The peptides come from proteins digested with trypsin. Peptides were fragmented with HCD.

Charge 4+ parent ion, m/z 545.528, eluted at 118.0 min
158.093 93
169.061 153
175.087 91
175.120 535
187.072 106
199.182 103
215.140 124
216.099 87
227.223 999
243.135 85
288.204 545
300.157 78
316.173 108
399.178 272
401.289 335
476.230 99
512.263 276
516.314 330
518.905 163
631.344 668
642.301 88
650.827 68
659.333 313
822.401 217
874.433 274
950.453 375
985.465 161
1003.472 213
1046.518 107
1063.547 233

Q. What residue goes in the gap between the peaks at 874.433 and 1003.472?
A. The separation is 129.039, consistent with glutamate (E) at residue mass 129.043.

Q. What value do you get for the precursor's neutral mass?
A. The m/z less the proton mass (1.00728), all multiplied by 4, is 2178.083 Da.

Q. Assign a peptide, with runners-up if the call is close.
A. NFHIFYQLIEGGEDDLLR (high, 99%)

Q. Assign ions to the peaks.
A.
158.09: y1-NH3
169.06: int. EG-H2O
175.12: y1
187.07: int. EG
215.14: int. IE-CO
243.14: int. IE
288.20: y2
300.16: int. IEG
316.17: y5++
399.18: b3
401.29: y3
512.26: b4
516.31: y4
631.34: y5
642.30: b5-NH3
659.33: b5
822.40: b6
874.43: y8
950.45: b7
985.47: y9-H2O
1003.47: y9
1046.52: b8-NH3
1063.55: b8

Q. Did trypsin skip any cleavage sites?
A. None were missed.

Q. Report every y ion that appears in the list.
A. y1, y2, y3, y4, y5, y8 and y9.

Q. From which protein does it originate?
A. Unconventional myosin-Ic (myo1cb, A0A286Y9H2), residues 243 to 260.